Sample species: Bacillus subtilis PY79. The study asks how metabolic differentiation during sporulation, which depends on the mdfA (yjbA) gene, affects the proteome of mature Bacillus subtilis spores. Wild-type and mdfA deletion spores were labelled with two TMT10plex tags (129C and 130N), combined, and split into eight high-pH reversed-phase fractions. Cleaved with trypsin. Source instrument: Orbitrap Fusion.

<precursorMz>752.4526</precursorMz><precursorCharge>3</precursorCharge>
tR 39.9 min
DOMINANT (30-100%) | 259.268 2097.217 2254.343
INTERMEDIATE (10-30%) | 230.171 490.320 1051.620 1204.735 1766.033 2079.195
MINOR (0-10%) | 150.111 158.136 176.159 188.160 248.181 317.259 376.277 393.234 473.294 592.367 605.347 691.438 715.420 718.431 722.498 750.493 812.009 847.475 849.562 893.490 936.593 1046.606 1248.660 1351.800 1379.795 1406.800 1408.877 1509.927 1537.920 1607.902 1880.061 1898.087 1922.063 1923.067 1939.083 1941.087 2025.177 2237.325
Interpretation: (tmt)-YK(tmt)VSDK(tmt)EIDNK(tmt)
How sure: secure
Modifications: a TMT 6/10/11-plex tag on the N-terminus, a TMT 6/10/11-plex tag on K2, a TMT 6/10/11-plex tag on K6 and a TMT 6/10/11-plex tag on K11
Molecular formula: C90[13C]16H175N19[15N]4O29
Monoisotopic mass: 2254.3344 Da
Precursor error: +0.7 ppm
Bonds covered: 10 of 10
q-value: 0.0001
Neutral mass: 2254.336 Da
Order not shown by the fragments: none
Peak labels: 230.171 intact tag; 376.277 y1; 393.234 b1; 473.294 y2-17; 490.320 y2; 605.347 y3; 715.420 internal DK(tmt)EI; 718.431 y4; 722.498 a2; 750.493 b2; 847.475 y5; 849.562 b3; 936.593 b4; 1051.620 b5; 1204.735 y6; 1406.800 y8; 1408.877 b6; 1509.927 a7; 1537.920 b7; 1766.033 b9; 1880.061 b10